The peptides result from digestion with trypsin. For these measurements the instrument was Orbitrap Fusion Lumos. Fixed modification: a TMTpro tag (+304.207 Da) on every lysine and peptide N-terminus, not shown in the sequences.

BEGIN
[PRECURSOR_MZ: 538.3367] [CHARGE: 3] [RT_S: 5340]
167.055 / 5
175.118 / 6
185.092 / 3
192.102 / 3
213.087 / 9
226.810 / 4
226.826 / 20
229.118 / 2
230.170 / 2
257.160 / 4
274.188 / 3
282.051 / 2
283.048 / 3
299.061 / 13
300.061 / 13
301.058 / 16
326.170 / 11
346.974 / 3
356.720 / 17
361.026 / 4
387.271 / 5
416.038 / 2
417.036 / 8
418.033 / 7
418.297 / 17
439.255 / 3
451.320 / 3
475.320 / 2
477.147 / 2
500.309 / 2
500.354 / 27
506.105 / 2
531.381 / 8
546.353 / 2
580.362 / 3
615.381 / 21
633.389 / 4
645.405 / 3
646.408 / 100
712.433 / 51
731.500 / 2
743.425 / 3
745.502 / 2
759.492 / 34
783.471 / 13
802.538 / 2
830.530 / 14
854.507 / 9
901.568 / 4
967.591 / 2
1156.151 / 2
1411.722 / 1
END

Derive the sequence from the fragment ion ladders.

Precursor at m/z 538.3367 and 3+, hence neutral mass 1611.988 Da.

y series, C-terminal end first, starting from the mass of water plus a proton (19.018):
y1 175.118: +156.100 = R
y2 274.188: +99.070 = V
y3 387.271: +113.083 = L/I
y4 500.354: +113.083 = L/I
y5 615.381: +115.027 = D
y6 712.433: +97.052 = P
y7 783.471: +71.038 = A
y8 854.507: +71.036 = A
y9 967.591: +113.084 = L/I
Intact peptide (MH+) less the final y ion: 645.40 = a gap, not read here

For the b series, read from the N-terminus and start from a proton (1.007):
b1 418.297: +417.290 = L/I with the terminal +304.21
b2 531.381: +113.084 = L/I
b3 646.408: +115.027 = D
b4 759.492: +113.084 = L/I
b5 830.530: +71.038 = A
b6 901.568: +71.038 = A

The matched peptide reads LLDLAAPDIIVR and has a calculated mass of 1611.988 Da. Caveat: nothing in these steps tells L from I.

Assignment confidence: high
Peaks accounted for:
175.118: y1
185.092: internal-PD-CO
213.087: internal-PD
229.118: internal-LD
257.160: y2-NH3
274.188: y2
326.170: internal-PDI
356.720: y6++
387.271: y3
418.297: b1
439.255: internal-PDII
500.354: y4
531.381: b2
615.381: y5
646.408: b3
712.433: y6
731.500: a4
759.492: b4
783.471: y7
802.538: a5
830.530: b5
854.507: y8
901.568: b6
967.591: y9